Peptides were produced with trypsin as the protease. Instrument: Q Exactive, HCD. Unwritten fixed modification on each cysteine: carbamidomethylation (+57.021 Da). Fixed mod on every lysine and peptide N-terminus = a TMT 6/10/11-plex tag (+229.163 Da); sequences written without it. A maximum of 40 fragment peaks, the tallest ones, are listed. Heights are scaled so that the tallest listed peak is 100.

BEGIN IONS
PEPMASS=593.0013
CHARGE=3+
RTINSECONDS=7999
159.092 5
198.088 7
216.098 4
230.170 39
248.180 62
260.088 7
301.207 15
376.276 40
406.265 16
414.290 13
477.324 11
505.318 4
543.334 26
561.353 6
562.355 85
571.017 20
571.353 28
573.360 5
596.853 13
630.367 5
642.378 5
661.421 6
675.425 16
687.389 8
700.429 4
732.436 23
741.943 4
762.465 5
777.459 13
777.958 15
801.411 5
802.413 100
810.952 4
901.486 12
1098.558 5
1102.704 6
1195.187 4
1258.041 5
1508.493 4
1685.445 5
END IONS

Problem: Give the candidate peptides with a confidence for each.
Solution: ALESGDVNTVWK, 99%

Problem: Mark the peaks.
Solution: 376.276 y1+ | 562.355 y2+ | 661.421 y3+ | 762.465 y4+ | 301.207 b1+ | 414.290 b2+ | 543.334 b3+ | 630.367 b4+ | 687.389 b5+ | 802.413 b6+ | 901.486 b7+ | 1098.558 b9-H2O+ | 198.088 NT-H2O internal | 216.098 NT internal | 260.088 SGD internal | 159.092 imm W | 230.170 whole tag

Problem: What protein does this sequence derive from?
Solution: Ras GTPase-activating-like protein IQGAP1 (IQGAP1, P46940), residues 466 to 477.

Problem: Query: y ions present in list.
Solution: y1, y2, y3 and y4.

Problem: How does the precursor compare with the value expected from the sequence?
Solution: The calculated value is m/z 593.0014, and the resulting error is -0.2 ppm.